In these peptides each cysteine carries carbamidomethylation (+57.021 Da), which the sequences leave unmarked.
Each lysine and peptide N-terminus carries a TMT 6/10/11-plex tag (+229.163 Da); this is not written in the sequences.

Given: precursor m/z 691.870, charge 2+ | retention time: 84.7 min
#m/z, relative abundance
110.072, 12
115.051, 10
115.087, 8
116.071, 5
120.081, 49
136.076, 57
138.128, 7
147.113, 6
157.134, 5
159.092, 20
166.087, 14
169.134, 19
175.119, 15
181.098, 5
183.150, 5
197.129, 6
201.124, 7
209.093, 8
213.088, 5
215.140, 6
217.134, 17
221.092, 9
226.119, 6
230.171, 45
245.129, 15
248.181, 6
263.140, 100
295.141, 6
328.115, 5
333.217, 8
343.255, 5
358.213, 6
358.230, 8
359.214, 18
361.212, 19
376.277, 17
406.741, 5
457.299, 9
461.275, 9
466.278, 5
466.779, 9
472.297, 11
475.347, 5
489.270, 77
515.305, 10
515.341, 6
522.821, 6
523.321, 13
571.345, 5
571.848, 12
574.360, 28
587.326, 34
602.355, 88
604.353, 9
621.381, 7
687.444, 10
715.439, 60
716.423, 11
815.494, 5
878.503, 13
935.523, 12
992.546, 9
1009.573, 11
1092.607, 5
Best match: MQLIYGGQPF [secure, 99%]
Modifications: only the fixed ones
Molecular formula: C62[13C]4H100N13[15N]O16S
Theoretical neutral mass: 1381.7267 Da
Matched intensity: 61%
Bond coverage: 9 of 9
Specificity: one end was not made by the enzyme
Annotated peaks:
166.087	y(1)
263.140	y(2)
361.212	b(1)
489.270	b(2)
602.355	b(3)
715.439	b(4)
878.503	b(5)
935.523	b(6)
992.546	b(7)
245.129	y(2)-H2O
333.217	a(1)
461.275	a(2)
574.360	a(3)
687.444	a(4)
115.051	internal GG
221.092	internal YG
226.119	internal QP
120.081	immonium F
136.076	immonium Y
230.171	intact tag

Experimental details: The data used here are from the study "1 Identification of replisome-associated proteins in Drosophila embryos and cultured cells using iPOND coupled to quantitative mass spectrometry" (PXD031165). Species of origin: Drosophila melanogaster. Conditions of this sample: extract: iPOND streptavidin pull-down of EdU-labelled nascent chromatin; multiplexed conditions: EdU pulse and thymidine chase replicates. Cleavage enzyme: trypsin. Acquired with HCD fragmentation.